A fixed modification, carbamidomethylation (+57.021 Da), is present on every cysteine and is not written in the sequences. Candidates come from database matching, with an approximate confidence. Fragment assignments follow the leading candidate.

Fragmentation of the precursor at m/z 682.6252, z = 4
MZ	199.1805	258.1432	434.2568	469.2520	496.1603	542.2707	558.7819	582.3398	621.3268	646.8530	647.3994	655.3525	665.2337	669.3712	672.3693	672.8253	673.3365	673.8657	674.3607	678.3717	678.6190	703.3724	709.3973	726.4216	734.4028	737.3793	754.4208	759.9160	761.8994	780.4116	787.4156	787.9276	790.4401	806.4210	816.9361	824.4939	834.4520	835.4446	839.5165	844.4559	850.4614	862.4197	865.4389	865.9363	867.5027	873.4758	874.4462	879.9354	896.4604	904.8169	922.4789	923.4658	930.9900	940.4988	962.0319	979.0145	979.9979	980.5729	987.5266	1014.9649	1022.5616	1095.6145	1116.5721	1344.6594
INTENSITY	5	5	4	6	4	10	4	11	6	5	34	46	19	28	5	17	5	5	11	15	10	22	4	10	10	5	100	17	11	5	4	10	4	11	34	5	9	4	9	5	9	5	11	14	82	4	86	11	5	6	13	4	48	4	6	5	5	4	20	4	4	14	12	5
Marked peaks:
469.2520	y3 +FFR
582.3398	y4 +L
669.3712	y5 +S
806.4210	y6 +H
703.3724	y11(2+)
759.9160	y12(2+) +L
816.9361	y13(2+) +N
874.4462	y14(2+) +D
930.9900	y15(2+) +L
987.5266	y16(2+) +L
542.2707	b5
655.3525	b6 +L
754.4208	b7 +V
867.5027	b8 +L
434.2568	b8(2+)
1095.6145	b10 +LD
865.4389	y14-H2O(2+)
865.9363	y14-NH3(2+)
922.4789	y15-NH3(2+)
979.0145	y16-NH3(2+)
726.4216	a7
678.3717	parent-NH3(4+)
678.6190	parent-NH3(4+) M+1
Candidate: (carb)-SGPRTLVLLDNLNVRETHSLFFR [0.99]
PTMs: carbamylation on the N-terminus
Chemical formula: C121H195N37O35
Calculated monoisotopic mass: 2726.4616 Da
Share of listed intensity explained: 67%
Taxon: Homo sapiens
Neutral mass: 2726.472 Da
Residues the ladder does not order: S1-T5, N13-T17, F21-R23

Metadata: Species: Homo sapiens. Sample details: strain: U2OS; treatment: hydroxyurea; time: 24 h; extract: His10-SUMO-2 conjugate purification (denaturing). Frag. method: HCD.